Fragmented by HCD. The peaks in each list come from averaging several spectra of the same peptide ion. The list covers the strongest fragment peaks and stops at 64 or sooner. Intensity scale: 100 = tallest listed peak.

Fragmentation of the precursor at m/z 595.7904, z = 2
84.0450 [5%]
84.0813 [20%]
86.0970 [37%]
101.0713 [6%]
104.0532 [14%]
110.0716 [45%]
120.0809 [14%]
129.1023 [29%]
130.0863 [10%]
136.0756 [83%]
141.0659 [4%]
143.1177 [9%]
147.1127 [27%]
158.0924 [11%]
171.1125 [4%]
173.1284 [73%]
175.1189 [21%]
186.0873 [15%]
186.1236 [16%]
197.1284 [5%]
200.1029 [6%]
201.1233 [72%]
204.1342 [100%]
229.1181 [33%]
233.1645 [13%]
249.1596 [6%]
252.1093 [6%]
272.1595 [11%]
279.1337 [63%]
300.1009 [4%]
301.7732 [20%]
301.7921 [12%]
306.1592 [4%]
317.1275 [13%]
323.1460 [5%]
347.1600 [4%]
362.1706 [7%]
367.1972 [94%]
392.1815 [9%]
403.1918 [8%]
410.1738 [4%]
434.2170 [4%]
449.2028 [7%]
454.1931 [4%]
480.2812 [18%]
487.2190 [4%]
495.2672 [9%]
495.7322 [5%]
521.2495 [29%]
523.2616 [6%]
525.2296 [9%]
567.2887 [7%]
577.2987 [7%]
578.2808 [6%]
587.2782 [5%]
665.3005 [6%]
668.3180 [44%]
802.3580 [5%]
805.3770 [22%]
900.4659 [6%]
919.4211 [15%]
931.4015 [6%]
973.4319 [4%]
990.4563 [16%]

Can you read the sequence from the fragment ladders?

In neutral form, the 2+ precursor at m/z 595.7904 has a mass of 1189.566 Da.

Reading from the C-terminal end, the y series starts at water plus a proton (19.018):
y1 175.1189: +156.1011 = R
y2 306.1592: +131.0403 = M
y3 434.2170: +128.0578 = Q
y4 521.2495: +87.0325 = S
y5 668.3180: +147.0685 = F
y6 805.3770: +137.0590 = H
y7 919.4211: +114.0441 = N
y8 990.4563: +71.0352 = A
From the final y ion to the full peptide (MH+): 200.12 = a gap that could be L/I + S, or T + V

b ions in order from the N-terminus, measured from a proton (1.007):
b2 201.1233: +200.1160 = a gap that could be L/I + S, or T + V
b3 272.1595: +71.0362 = A
b5 523.2616: +251.1021 = a gap that could be H + N

Combined: [gap 200.1160]ANHFSQMR. These steps give only the mass of each gap.

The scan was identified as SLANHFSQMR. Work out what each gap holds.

SL accounts for the 200.1160 gap (calc. 200.116).
Peptide mass: 1189.566 Da (calculated).

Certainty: 99%
Peak identities: 84.0450 immonium Q-NH3; 86.0970 immonium L/I; 101.0713 immonium Q; 104.0532 immonium M; 110.0716 immonium H; 120.0809 immonium F; 158.0924 y1-NH3+; 173.1284 a2+; 175.1189 y1+; 201.1233 b2+; 272.1595 b3+; 306.1592 y2+; 323.1460 int(ANH); 403.1918 y6++; 434.2170 y3+; 487.2190 y8-NH3++; 495.2672 a5+; 495.7322 y8++; 521.2495 y4+; 523.2616 b5+; 587.2782 p-NH3++; 668.3180 y5+; 805.3770 y6+; 919.4211 y7+; 973.4319 y8-NH3+; 990.4563 y8+